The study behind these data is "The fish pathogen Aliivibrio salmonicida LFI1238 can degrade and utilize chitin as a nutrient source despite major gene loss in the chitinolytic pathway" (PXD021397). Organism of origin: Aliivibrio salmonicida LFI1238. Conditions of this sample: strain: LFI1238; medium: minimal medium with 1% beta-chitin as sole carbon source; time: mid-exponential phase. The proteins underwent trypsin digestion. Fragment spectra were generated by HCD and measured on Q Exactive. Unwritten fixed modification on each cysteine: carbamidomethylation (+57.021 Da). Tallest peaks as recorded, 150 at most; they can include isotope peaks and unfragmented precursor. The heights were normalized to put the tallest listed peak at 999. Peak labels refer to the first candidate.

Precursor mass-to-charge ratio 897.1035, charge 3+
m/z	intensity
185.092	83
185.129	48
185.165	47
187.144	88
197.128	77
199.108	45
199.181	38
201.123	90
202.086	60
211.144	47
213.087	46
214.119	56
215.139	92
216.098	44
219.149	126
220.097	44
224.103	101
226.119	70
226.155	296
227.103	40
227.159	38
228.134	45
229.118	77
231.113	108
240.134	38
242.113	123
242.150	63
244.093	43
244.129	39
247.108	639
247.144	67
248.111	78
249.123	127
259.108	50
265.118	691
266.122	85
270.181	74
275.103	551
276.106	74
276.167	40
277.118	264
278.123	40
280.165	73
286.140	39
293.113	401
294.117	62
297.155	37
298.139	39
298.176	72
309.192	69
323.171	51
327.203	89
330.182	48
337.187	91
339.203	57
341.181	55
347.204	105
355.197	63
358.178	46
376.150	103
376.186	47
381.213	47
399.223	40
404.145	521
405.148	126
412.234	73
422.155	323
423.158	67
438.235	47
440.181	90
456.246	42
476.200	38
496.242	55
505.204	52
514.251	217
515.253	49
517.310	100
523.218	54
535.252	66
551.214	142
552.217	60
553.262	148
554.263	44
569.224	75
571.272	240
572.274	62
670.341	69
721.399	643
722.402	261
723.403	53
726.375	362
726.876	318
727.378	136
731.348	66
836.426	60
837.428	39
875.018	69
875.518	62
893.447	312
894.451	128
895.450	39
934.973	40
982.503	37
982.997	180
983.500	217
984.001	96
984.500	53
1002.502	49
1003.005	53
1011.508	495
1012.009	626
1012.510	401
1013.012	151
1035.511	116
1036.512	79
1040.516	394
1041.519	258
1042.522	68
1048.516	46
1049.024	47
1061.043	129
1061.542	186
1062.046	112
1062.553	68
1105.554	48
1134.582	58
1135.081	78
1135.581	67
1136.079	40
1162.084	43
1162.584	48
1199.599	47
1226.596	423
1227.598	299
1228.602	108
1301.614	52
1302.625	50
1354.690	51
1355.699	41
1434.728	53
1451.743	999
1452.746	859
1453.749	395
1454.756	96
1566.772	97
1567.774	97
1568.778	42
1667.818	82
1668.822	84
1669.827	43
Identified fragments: 1451.743 [y13+], 1452.746 [y13+ isotope], 265.118 [a2+], 721.399 [y7+], 1012.009 [y19++ isotope], 275.103 [b2-H2O+], 404.145 [b3-H2O+], 1011.508 [y19++], 1226.596 [y11+], 293.113 [b2+], 1012.510 [y19++ 2nd isotope], 1453.749 [y13+ 2nd isotope], 1040.516 [y10+], 726.375 [y13++], 422.155 [b3+], 726.876 [y13++ isotope], 893.447 [y9+], 1227.598 [y11+ isotope], 226.155 [int(PK)], 277.118 [int(EF)], 722.402 [y7+ isotope], 1041.519 [y10+ isotope], 983.500 [y18++ isotope], 514.251 [int(PSLTD)], 1061.542 [y20++ isotope], 982.997 [y18++], 1013.012 [y19++ 3rd isotope], 551.214 [b4-H2O+], 727.378 [y13++ 2nd isotope], 1061.043 [y20++], 894.451 [y9+ isotope], 249.123 [int(EF-CO)], 219.149 [int(FV-CO)], 405.148 [b3-H2O+ isotope], 242.113 [int(GPS)], 1062.046 [y20++ 2nd isotope], 1228.602 [y11+ 2nd isotope], 347.204 [y3+], 224.103 [int(GPS-H2O)], 517.310 [y5+], 1567.774 [y14+ isotope], 1566.772 [y14+], 984.001 [y18++ 2nd isotope], 1454.756 [y13+ 3rd isotope], 215.139 [int(LT)], 201.123 [int(SL)], 440.181 [int(YEF)], 187.144 [int(LT-CO)], 266.122 [a2+ isotope], 1668.822 [y15+ isotope], 185.092 [int(PS)], 1667.818 [y15+], 1135.081 [y21++ isotope], 197.128 [int(LT-H2O)], 569.224 [b4+], 276.106 [b2-H2O+ isotope], 280.165 [int(PSL-H2O)], 412.234 [int(PKW)], 298.176 [int(PSL)], 1062.553 [y20++ 3rd isotope], 1042.522 [y10+ 2nd isotope], 1135.581 [y21++ 2nd isotope], 423.158 [b3+ isotope], 247.144 [int(FV)], 731.348 [int(PKWFGD)], 242.150 [int(GIA)], 355.197 [int(GPSL)], 294.117 [b2+ isotope], 836.426 [y8+], 552.217 [b4-H2O+ isotope], 1134.582 [y21++], 341.181 [int(DPK)], 723.403 [y7+ 2nd isotope], 984.500 [y18++ 3rd isotope], 1434.728 [y13-NH3+], 1003.005 [y19-H2O++ isotope], 1354.690 [y12+], 259.108 [int(EF-H2O)], 515.253 [int(PSLTD) isotope], 1002.502 [y19-H2O++], 185.129 [int(IA)], 376.186 [int(EFV)], 213.087 [int(DP)], 358.178 [int(EFV-H2O)], 1669.827 [y15+ 2nd isotope], 1568.778 [y14+ 2nd isotope], 1355.699 [y12+ isotope], 276.167 [y2+], 278.123 [int(EF) isotope], 1136.079 [y21++ 3rd isotope], 399.223 [int(PSLT)], 837.428 [y8+ isotope], 895.450 [y9+ 2nd isotope], 227.159 [int(PK) isotope]
Putative peptide: EYEFVGPSLTDPKWFGDGFGIATR
Conf.: 0.99
Modified residues: none; Chemical formula: C126H177N29O37; Monoisotopic mass: 2688.2860 Da; Precursor mass error: +1.0 ppm; Matched intensity: 80%; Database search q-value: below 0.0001; From protein: Arginine/ornithine periplasmic binding protein-dependent transporter (aotJ, B6EH61); Position in protein: 197-220; Protein's organism: Aliivibrio salmonicida; Precursor neutral mass: 2688.289 Da; Residues whose order the peaks leave open: E1-Y2, P7-L9, G18-F19, G20-I21, T23-R24